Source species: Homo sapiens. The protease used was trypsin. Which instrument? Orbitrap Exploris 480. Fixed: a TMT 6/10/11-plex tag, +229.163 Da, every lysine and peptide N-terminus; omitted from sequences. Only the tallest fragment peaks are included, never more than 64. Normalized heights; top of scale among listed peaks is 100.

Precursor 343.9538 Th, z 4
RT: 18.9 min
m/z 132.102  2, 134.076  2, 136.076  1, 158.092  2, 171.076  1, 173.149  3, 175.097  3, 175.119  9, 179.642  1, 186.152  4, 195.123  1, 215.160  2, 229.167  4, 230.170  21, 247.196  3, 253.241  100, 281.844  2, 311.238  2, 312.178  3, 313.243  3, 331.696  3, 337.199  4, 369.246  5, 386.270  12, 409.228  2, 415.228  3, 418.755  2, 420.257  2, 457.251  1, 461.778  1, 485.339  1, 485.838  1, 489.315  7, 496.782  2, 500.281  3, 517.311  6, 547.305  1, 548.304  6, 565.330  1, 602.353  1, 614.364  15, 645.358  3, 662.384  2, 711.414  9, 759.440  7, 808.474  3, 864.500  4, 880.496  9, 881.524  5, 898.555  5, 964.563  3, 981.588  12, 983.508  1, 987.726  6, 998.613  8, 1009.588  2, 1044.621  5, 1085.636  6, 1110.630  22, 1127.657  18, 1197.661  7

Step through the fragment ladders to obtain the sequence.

The precursor m/z of 343.9538 at charge 4+ translates to a neutral mass of 1371.786 Da.

y series from the C-terminal end, starting value H2O + H+ (19.018):
y1 175.119: +156.101 = R
y2 312.178: +137.059 = H
y4 565.330: +253.152 = possibly P + R (order not shown)
y5 662.384: +97.054 = P
y6 759.440: +97.056 = P
Delta (MH+ - last y): 613.35 = a stretch that the mass alone does not identify

Starting from a proton (1.007), the b series reads from the N-terminus:
b1 386.270: +385.263 = R with the terminal +229.16
b2 517.311: +131.041 = M
b3 614.364: +97.053 = P
b4 711.414: +97.050 = P
b5 808.474: +97.060 = P

Reading, N- to C-terminus: RMPPP(253.152 Da)HR (unresolved stretches are given as masses).

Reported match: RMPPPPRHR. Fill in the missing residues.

253.152: PR, 253.154 by calculation
Its calculated mass is 1371.787 Da, and the precursor gives 1371.786.

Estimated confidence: 0.99
Peak identities: 158.092: y1-NH3, 175.119: y1, 230.170: cleaved tag, 312.178: y2, 331.696: y5²⁺, 386.270: b1, 489.315: a2, 500.281: b2-NH3, 517.311: b2, 548.304: y4-NH3, 565.330: y4, 614.364: b3, 645.358: y5-NH3, 662.384: y5, 711.414: b4, 759.440: y6, 808.474: b5